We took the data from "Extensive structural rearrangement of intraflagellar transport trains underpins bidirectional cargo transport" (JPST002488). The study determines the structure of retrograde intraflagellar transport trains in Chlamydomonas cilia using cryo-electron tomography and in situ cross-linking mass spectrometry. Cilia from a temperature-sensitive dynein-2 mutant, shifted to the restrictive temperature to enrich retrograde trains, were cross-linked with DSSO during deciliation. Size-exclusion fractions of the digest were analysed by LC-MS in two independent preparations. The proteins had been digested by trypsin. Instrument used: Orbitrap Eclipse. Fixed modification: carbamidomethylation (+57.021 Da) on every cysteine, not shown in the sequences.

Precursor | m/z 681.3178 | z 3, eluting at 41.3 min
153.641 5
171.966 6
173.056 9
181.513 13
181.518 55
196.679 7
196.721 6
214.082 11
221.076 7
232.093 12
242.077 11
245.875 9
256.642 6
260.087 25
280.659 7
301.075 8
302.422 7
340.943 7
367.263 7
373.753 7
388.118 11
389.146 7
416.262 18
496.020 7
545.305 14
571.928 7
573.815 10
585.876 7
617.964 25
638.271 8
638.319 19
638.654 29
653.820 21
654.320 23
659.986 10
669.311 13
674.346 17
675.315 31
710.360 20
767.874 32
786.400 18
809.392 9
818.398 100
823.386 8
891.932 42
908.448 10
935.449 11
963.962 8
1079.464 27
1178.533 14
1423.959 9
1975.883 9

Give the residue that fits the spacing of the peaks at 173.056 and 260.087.
Here the gap is 87.031, a match for serine (S) with its residue mass of 87.032.

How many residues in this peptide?
It contains 18 residues.

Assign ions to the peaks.
173.06 b2 | 232.09 a3 | 242.08 b3-H2O | 260.09 b3 | 389.15 b4-H2O | 416.26 y4 | 545.31 y5 | 653.82 y11++ | 654.32 y11++ isotope | 659.99 parent-CH4SO+++ | 674.35 y6 | 675.32 parent-H2O+++ | 710.36 y12++ | 767.87 y13++ | 786.40 y14-CH4SO++ | 809.39 y14-H2O++ | 818.40 y14++ | 891.93 y15++ | 935.45 y16++ | 963.96 y17++ | 1079.46 y9 | 1178.53 y10

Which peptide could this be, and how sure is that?
DGSFTDIKVEEM(+15.99)EEAAVR, confident

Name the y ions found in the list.
y4, y5, y6, y9, y10, y11, y12, y13, y14, y15, y16 and y17.